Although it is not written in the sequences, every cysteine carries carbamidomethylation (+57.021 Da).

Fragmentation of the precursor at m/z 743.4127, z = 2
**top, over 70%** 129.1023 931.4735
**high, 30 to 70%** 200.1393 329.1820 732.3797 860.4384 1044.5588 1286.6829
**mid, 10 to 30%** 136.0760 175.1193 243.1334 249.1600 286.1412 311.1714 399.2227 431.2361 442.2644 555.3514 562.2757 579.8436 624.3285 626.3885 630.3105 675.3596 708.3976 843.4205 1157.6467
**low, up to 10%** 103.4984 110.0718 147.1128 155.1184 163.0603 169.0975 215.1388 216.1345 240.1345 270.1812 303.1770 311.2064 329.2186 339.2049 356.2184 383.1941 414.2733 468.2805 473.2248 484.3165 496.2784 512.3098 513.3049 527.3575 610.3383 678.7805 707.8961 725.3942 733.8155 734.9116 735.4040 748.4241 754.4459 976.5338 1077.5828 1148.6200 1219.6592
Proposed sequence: AKELLAQGLMQQR
Est. probability: 0.99
Mods: none
Elemental formula: C63H112N20O19S
Monoisotopic mass: 1484.8133 Da
Precursor mass error: -1.7 ppm
Intensity explained: 61%
Bond coverage: 12 of 12
Protein's organism: Nematostella vectensis
Precursor neutral mass: 1484.811 Da
Residues whose order the peaks leave open: none
Fragment assignments:
mz,ion
931.4735,y8+
1044.5588,y9+
732.3797,y6+
860.4384,y7+
200.1393,b2+
329.1820,b3+
1286.6829,y11+
1157.6467,y10+
175.1193,y1+
442.2644,b4+
555.3514,b5+
243.1334,internal-EL
562.2757,y4+
626.3885,b6+
311.1714,b3-H2O+
431.2361,y3+
675.3596,y5+
843.4205,y7-NH3+
527.3575,a5+
754.4459,b7+
303.1770,y2+
414.2733,a4+
707.8961,y12++
215.1388,internal-EL-CO
356.2184,internal-ELL
Another precursor seems to contribute: APVAATDISHLVHR [z=2] - b2+ 169.0975, b4+ 339.2049, y6+ 748.4241, y8+ 976.5338, y9+ 1077.5828, y10+ 1148.6200, y11+ 1219.6592

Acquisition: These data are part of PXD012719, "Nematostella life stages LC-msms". This one is from Nematostella vectensis. The protein sample was treated with trypsin for digestion. Acquired on Q Exactive with HCD.